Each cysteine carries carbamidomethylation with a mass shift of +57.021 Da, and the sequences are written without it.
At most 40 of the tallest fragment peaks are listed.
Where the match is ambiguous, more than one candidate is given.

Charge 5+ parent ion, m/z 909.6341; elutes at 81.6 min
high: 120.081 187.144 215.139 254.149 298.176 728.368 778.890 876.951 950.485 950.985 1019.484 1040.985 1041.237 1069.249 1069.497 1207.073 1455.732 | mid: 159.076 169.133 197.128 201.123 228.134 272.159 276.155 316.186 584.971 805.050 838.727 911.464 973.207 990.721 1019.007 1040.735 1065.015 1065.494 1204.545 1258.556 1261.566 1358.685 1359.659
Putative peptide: GTLNSNAAYEQSHFFNKNYTEDIFPVTPPELEETIRDEK
Probability: 0.60
Not ruled out: none close
Measured neutral mass: 4543.134 Da
Matched peaks: 120.081 immonium F, 159.076 b2, 169.133 int PV-CO, 187.144 int TL-CO, 197.128 int PV, 201.123 int VT, 215.139 int TL, 228.134 int LN, 254.149 b3-H2O, 272.159 b3, 276.155 y2, 298.176 int PVT, 584.971 y15^3+, 728.368 y12^2+, 778.890 y13^2+, 876.951 y15^2+, 950.485 y16^2+, 950.985 y16^2+ M+1, 1358.685 y11, 1455.732 y12

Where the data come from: organism=Homo sapiens. The enzyme used for digestion was trypsin. For these spectra the fragmentation method was HCD.